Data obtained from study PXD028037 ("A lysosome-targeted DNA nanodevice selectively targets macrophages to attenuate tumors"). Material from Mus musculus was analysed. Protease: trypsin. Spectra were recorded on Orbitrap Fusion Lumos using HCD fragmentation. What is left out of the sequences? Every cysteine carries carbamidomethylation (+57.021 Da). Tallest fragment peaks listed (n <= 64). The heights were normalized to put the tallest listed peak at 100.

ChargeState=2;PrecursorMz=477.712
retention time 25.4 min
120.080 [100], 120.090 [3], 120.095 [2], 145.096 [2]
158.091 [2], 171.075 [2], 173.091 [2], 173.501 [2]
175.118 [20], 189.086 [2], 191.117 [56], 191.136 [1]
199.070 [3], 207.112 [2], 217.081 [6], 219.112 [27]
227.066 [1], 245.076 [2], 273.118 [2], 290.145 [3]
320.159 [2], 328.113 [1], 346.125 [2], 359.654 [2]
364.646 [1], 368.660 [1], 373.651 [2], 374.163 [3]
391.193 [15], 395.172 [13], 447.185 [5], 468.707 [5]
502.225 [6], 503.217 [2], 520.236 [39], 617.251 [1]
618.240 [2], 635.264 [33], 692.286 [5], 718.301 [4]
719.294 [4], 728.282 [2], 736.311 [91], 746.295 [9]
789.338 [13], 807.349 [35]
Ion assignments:
ion	m/z
y1	175.118
y2	290.145
y3	391.193
y4	520.236
y5	635.264
y6	736.311
y6^2	368.660
y7	807.349
b2	219.112
b3	320.159
y1-NH3	158.091
y2-NH3	273.118
y3-NH3	374.163
y4-H2O	502.225
y5-H2O	617.251
y5-NH3	618.240
y6-H2O	718.301
y6-H2O^2	359.654
y7-H2O	789.338
y7-H2O^2	395.172
a2	191.117
precursor-H2O^2	468.707
int(AT-CO)	145.096
int(AT)	173.091
int(TD-CO)	189.086
int(TD-H2O)	199.070
int(TD)	217.081
int(DE-H2O)	227.066
int(DE)	245.076
int(TDE-H2O)	328.113
int(TDE)	346.125
immonium F	120.080
Peptide matches:
  FATDETDR (almost certain, 99%)
PTMs: none
Molecular formula: C39H59N11O17
Monoisotopic mass: 953.4090 Da
Share of listed intensity explained: 92%
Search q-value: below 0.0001
Source protein: Nitric oxide synthase, inducible (Nos2, P29477)
Protein positions: 843-850